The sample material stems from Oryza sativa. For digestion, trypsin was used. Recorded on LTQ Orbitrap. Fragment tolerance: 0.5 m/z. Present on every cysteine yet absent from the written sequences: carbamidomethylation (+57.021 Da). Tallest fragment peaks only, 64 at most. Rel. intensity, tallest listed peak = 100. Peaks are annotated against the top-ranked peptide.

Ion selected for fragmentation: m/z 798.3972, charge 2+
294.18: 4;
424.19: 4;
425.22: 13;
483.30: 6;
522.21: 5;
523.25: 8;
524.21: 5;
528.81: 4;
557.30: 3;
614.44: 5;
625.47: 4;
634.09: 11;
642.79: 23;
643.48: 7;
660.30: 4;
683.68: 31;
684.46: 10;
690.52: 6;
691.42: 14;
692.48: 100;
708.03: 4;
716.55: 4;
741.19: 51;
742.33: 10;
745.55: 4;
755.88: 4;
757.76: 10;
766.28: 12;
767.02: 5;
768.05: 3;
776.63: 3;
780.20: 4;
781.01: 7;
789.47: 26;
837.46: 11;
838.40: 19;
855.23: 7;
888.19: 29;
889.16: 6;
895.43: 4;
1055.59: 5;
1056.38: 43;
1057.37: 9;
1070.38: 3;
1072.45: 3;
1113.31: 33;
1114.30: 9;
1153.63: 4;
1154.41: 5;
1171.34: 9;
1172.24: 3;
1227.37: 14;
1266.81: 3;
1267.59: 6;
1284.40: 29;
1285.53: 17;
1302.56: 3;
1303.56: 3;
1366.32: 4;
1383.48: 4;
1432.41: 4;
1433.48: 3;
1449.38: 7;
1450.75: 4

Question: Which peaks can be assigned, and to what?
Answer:
692.48 y13^2+
741.19 y6
1056.38 y9
1113.31 y10
1284.40 y12
888.19 y7
789.47 parent-H2O^2+
642.79 y12^2+
838.40 b9-NH3
1285.53 y12 isotope
1227.37 y11
425.22 y3
837.46 b9-H2O
742.33 y6 isotope
1171.34 b12
1114.30 y10 isotope
1057.37 y9 isotope
523.25 b6-NH3
855.23 b9
483.30 b5
889.16 y7 isotope
522.21 b6-H2O
1154.41 b12-NH3
1432.41 b14-NH3
895.43 b10-NH3
528.81 y9^2+
1383.48 y13
1172.24 b12 isotope
1302.56 b13
1433.48 b14-NH3 isotope
1072.45 b11
557.30 y10^2+
1303.56 b13 isotope

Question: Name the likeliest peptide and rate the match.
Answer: VIVGNGPAFGCVMM[+15.9949]K (high); alternatively VIVGNGPAFGCVM[+15.9949]MK (very low)

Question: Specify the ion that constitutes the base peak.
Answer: The signal at m/z 692.48 is annotated y13^2+: the last 13 residues (VGNGPAFGCVMMK), charge 2+.

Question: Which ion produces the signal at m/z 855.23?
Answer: The identity of the m/z 855.23 peak is b9: the first 9 residues (VIVGNGPAF), charge 1+.

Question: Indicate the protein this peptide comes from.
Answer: Pyruvate decarboxylase 2 (PDC2, Q10MW3), residues 355 to 369 (other genes whose proteins hold it: 2).

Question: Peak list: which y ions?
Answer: y3, y6, y7, y9, y10, y11, y12 and y13.